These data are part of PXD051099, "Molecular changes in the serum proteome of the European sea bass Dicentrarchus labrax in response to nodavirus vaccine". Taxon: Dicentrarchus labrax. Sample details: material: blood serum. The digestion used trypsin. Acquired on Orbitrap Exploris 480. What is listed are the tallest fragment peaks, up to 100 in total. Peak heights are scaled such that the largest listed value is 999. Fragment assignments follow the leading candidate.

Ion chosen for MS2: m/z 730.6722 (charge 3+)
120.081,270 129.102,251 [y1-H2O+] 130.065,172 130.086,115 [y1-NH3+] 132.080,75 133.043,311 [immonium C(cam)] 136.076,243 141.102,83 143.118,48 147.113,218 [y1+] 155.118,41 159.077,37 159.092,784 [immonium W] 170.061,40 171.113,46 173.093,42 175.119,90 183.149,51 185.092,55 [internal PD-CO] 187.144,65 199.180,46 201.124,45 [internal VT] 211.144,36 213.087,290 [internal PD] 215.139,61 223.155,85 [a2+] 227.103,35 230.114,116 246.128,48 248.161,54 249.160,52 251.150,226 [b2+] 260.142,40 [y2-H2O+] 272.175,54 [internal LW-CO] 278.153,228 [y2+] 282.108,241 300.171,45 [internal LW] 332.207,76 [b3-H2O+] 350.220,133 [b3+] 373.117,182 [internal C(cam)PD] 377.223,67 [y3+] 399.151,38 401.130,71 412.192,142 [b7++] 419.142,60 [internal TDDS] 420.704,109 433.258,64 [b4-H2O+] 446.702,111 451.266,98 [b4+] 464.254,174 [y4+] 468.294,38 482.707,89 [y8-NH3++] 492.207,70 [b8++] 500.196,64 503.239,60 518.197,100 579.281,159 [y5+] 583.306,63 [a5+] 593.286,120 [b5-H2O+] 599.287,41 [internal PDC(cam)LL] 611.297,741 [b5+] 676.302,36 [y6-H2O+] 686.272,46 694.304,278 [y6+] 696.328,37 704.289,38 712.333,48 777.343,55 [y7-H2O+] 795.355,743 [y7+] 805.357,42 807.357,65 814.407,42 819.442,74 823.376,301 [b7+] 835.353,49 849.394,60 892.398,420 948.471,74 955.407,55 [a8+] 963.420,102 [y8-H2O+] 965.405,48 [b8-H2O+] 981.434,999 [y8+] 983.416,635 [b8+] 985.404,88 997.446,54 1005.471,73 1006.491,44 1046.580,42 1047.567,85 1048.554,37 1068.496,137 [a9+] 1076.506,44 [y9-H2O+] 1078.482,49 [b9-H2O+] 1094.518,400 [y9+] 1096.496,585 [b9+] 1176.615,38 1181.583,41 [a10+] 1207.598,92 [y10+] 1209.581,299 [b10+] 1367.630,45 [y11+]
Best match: HLVTC(cam)PDC(cam)LLWTDDSVMK
Probability correct: 99%
PTMs: carbamidomethylation on C5 and carbamidomethylation on C8; Formula: C94H148N24O30S3; Error: -0.3 ppm; Cleavages seen: 15 of 17; Organism: Dicentrarchus labrax; Stretches of unproven order: H1-L2, P6-D7